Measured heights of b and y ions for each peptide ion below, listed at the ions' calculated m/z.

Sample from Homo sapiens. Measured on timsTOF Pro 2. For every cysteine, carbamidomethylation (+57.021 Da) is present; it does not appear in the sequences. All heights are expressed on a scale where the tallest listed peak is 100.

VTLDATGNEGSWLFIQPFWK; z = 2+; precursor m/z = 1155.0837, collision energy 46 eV
333.192 → 32.57 y2
429.234 → 27.91 b4
500.271 → 100.00 b5
577.313 → 66.26 y4
601.319 → 32.57 b6
658.341 → 66.26 b7
705.372 → 91.85 y5
818.456 → 27.91 y6
901.426 → 52.34 b9
965.524 → 36.04 y7
1045.480 → 67.43 b11
1078.608 → 52.34 y8
1231.559 → 11.63 b12
1351.720 → 15.11 y10
1408.741 → 11.63 y11

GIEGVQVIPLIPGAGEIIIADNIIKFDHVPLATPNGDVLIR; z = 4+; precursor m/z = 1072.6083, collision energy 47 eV
633.364 → 100.00 y12++
683.372 → 38.99 b7
796.456 → 22.00 b8
1265.721 → 28.00 y12
1322.745 → 45.00 y24++
1584.874 → 11.00 y30++

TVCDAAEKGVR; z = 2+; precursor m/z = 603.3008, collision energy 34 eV
274.187 → 30.37 y2
331.209 → 39.79 y3
361.154 → 6.28 b3
459.304 → 60.21 y4
476.181 → 14.14 b4
547.218 → 12.04 b5
588.346 → 48.68 y5
659.383 → 100.00 y6
730.421 → 50.24 y7
845.448 → 34.03 y8
1005.478 → 59.67 y9
1031.483 → 5.76 b10
1104.547 → 13.61 y10

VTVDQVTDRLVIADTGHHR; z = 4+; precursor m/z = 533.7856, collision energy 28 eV
397.189 → 65.87 y7++
453.731 → 77.64 y8++
506.258 → 28.25 y4
564.306 → 54.10 b10++
607.306 → 42.36 y5
637.857 → 100.00 y11++
642.346 → 38.82 b6
695.371 → 70.61 y12++
705.901 → 23.54 b13++
722.333 → 48.24 y6
745.895 → 11.77 y13++
793.370 → 63.53 y7
795.429 → 54.10 y14++
859.458 → 36.47 y15++
906.454 → 58.84 y8
916.972 → 25.88 y16++

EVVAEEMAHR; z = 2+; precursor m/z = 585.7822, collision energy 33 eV
383.215 → 48.39 y3
514.255 → 82.28 y4
643.298 → 100.00 y5
772.341 → 45.17 y6
843.378 → 35.47 y7
942.446 → 90.33 y8

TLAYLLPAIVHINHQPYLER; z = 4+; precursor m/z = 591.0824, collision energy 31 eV
417.246 → 9.61 y3
471.743 → 26.93 y7++
580.309 → 10.58 y4
585.307 → 40.38 y9++
653.836 → 61.52 y10++
677.362 → 75.00 y5
703.370 → 25.00 y11++
759.912 → 24.04 y12++
805.420 → 28.86 y6
843.957 → 100.00 y14++
900.499 → 32.69 y15++
942.479 → 42.31 y7
1056.522 → 21.15 y8
1169.606 → 55.76 y9
1306.665 → 52.88 y10

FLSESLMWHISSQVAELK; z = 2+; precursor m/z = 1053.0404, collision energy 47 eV
260.197 → 17.14 y2
261.160 → 77.15 b2
389.239 → 58.59 y3
460.277 → 71.44 y4
564.266 → 57.13 b5
677.350 → 48.56 b6
687.404 → 42.85 y6
774.436 → 18.57 y7
808.391 → 38.57 b7
861.468 → 31.42 y8
974.552 → 65.72 y9
994.470 → 39.99 b8
1111.611 → 87.16 y10
1131.529 → 15.71 b9
1244.613 → 62.84 b10
1297.690 → 100.00 y11
1428.730 → 87.16 y12
1546.736 → 32.86 b13
1645.804 → 14.28 b14

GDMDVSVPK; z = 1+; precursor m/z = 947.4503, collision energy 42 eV
343.234 → 43.65 y3
419.123 → 35.21 b4
430.266 → 63.38 y4
518.192 → 83.11 b5
529.334 → 39.43 y5
605.224 → 100.00 b6
704.292 → 71.83 b7
775.402 → 66.21 y7

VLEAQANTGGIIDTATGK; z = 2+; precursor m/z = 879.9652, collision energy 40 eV
213.160 → 26.76 b2
305.182 → 56.35 y3
342.202 → 100.00 b3
376.219 → 96.48 y4
413.239 → 8.45 b4
477.267 → 18.31 y5
541.298 → 36.62 b5
592.294 → 51.42 y6
612.335 → 33.11 b6
705.378 → 41.55 y7
726.378 → 14.09 b7
818.462 → 7.04 y8
875.483 → 42.97 y9
884.447 → 7.75 b9
932.505 → 54.25 y10
941.469 → 35.21 b10
1033.552 → 35.91 y11
1054.553 → 18.31 b11
1147.595 → 40.84 y12
1167.637 → 7.04 b12
1218.632 → 39.43 y13
1346.691 → 26.76 y14
1417.728 → 7.75 y15
1454.749 → 26.76 b15
1546.771 → 14.78 y16

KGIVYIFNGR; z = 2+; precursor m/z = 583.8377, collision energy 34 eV
299.208 → 62.84 b3
398.276 → 64.31 b4
561.340 → 15.71 b5
606.336 → 87.16 y5
769.399 → 84.28 y6
868.468 → 100.00 y7
981.552 → 77.15 y8
1038.573 → 17.14 y9

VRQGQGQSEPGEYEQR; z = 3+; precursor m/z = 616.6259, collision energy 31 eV
175.119 → 11.20 y1
256.177 → 12.60 b2
285.161 → 2.40 b5++
303.178 → 12.20 y2
313.672 → 9.00 b6++
384.235 → 9.80 b3
421.217 → 16.00 b8++
432.220 → 15.00 y3
439.704 → 53.42 y7++
441.257 → 12.20 b4
504.225 → 17.40 y8++
562.776 → 2.00 b11++
569.315 → 39.21 b5
595.283 → 37.40 y4
626.337 → 15.00 b6
724.326 → 9.40 y5
754.395 → 20.80 b7
781.348 → 43.60 y6
841.427 → 21.40 b8
878.400 → 100.00 y7
970.470 → 41.21 b9
1007.443 → 4.80 y8
1094.475 → 13.00 y9
1253.587 → 7.20 b12
1279.555 → 4.20 y11
1416.650 → 6.40 b13